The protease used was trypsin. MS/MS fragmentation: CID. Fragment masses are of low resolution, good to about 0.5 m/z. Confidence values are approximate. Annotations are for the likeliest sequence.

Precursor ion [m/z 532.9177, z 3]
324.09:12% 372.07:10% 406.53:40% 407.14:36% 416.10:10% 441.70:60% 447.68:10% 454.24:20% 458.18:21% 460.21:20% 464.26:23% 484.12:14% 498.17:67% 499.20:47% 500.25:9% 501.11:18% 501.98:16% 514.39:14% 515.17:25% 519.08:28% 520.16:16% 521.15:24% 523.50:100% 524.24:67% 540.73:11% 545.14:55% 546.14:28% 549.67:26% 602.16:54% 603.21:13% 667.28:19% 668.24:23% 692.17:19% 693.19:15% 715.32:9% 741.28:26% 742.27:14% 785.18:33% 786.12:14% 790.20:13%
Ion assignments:
- 602.16: y6
- 715.32: y7
- 406.53: y8++
- 464.26: y9++
- 454.24: b4
- 785.18: b7
- 441.70: b8++
- 498.17: b9++
- 549.67: b10++
- 603.21: y6 iso1
- 786.12: b7 iso1
Leading candidate: HSQTTDDPLCPPGTK
Probability: 90%
Precursor mass error: +3.9 ppm | Intensity explained: 33% | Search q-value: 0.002 | Neutral mass: 1595.731 Da